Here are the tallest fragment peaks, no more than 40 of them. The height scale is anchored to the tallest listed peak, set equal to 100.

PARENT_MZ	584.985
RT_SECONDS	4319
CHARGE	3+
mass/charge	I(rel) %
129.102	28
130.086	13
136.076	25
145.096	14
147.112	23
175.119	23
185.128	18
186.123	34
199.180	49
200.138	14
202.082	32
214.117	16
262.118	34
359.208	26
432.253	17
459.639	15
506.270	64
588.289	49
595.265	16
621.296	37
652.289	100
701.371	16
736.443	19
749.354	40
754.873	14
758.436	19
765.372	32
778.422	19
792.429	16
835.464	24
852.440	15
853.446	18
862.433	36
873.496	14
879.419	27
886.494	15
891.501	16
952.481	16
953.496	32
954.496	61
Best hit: LIQAHQTVLQDFPSR
Estimated confidence: 99%
Elemental formula: C78H125N23O23 | Calculated mass: 1751.9319 Da | Share of listed intensity explained: 31% | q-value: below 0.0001 | From protein: DUF86 domain-containing protein (BATR1942_13975, A0ABM5M0P5) | Protein positions: 114-128 | Order not shown by the fragments: L1-T7, P13-S14
Assignments:
y1	175.119
a2	199.180
y3	359.208
y4	506.270
y5	621.296
y6	749.354
y13-18^2+	754.873
b7	792.429
y7	862.433
b8-18	873.496
b8	891.501

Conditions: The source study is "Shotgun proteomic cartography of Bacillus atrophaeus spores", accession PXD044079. Species of origin: Bacillus atrophaeus ATCC 9372. Conditions of this sample: strain: ATCC 9372; material: spores; extract: SDS-PAGE single band, trypsin digest. Proteins were cut into peptides with trypsin. The instrument in this experiment was Q Exactive HF.